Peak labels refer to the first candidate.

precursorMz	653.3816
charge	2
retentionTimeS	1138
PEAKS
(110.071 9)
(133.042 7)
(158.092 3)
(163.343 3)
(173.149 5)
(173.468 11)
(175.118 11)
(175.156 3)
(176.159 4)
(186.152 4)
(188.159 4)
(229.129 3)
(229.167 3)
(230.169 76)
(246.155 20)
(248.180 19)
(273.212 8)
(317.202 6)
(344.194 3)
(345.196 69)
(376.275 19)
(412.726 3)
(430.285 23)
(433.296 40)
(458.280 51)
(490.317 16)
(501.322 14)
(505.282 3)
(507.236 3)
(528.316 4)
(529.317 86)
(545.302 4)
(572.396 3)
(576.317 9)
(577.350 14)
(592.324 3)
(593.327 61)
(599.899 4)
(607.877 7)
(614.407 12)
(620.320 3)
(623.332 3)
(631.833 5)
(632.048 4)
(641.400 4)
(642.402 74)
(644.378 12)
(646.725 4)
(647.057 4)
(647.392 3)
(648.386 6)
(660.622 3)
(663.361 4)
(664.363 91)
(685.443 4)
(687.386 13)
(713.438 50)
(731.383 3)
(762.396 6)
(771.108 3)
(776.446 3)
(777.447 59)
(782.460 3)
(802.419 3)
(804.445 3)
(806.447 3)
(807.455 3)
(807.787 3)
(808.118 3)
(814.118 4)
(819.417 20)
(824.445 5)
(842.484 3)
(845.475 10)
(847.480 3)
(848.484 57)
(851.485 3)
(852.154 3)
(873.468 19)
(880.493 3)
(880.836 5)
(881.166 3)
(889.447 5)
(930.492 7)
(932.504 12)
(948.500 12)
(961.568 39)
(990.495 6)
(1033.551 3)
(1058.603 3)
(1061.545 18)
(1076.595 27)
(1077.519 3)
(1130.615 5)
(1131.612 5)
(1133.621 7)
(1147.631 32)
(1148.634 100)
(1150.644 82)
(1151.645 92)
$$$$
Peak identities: 133.042: immonium C(cam), 230.169: whole tag, 317.202: a1, 345.196: b1, 376.275: y1, 430.285: a2, 433.296: y2, 458.280: b2, 501.322: a3, 529.317: b3, 593.327: y3, 614.407: a4, 642.402: b4, 644.378: parent-H2O²⁺, 664.363: y4, 685.443: a5, 713.438: b5, 777.447: y5, 845.475: a6, 848.484: y6, 873.468: b6, 930.492: b7, 961.568: y7
Proposed sequence: (+229.16)-DLALAC(+57.02)GK(+229.16)
Certainty: confident
Elemental formula: C51[13C]8H102N12[15N]2O16S
Error: -3.2 ppm
Matched intensity: 55%
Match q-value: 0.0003
Source protein: Isocitrate dehydrogenase [NADP] (CTHT_0046180, G0S9K2)
Location: 444-451
Precursor neutral mass: 1304.749 Da
Further peaks fit a co-eluting peptide: (+229.16)-STSAWGLEAR [z=2] - 175.118: y1, 246.155: y2, 505.282: b3, 545.302: y5, 576.317: b4, 731.383: y6, 762.396: b5, 802.419: y7, 819.417: b6, 889.447: y8, 932.504: b7, 990.495: y9, 1061.545: b8

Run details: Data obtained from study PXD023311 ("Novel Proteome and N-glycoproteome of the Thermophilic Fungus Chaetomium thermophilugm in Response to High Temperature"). The sample was sourced from Thermochaetoides thermophila. Sample conditions: strain: CGMCC 3.17990; material: mycelium; medium: CCM medium; time: 3 days growth; temperature: 30, 50 and 55 °C mixed in one TMT set; fraction: 7. The digesting enzyme was trypsin. Instrument: Q Exactive Plus, HCD.